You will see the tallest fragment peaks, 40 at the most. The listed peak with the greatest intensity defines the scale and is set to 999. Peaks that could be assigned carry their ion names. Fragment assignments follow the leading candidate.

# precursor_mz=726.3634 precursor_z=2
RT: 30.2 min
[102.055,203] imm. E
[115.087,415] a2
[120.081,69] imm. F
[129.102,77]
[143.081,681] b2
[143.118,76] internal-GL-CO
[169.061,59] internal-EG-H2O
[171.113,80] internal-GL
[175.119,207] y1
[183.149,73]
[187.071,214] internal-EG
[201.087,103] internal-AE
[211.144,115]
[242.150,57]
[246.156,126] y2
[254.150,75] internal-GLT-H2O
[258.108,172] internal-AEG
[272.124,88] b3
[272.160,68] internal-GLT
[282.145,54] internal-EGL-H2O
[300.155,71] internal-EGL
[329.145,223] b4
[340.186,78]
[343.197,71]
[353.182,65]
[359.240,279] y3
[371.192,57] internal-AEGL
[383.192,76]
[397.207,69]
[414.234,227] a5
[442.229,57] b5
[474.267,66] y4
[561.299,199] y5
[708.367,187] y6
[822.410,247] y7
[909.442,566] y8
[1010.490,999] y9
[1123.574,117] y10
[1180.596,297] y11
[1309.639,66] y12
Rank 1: AAEGLTSNFSDIAR, 0.99
Chemical formula: C61H98N18O23; Theoretical neutral mass: 1450.7052 Da; Error: +4.8 ppm; Backbone bonds with an ion: 12 of 13; From protein: ABC transporter, substrate-binding protein, family 3 (RIL182_00217, C7GCP2); Species: Roseburia intestinalis

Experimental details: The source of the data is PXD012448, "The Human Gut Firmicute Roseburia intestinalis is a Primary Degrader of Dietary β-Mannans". The origin of the sample is Roseburia intestinalis L1-82. Experimental condition: strain: L1-82; genome: PRJNA30005; medium: YCFA with 0.5% acetylated galactoglucomannan; time: mid-exponential phase. The proteins were cleaved with trypsin. Instrument: Q Exactive; fragmentation: HCD.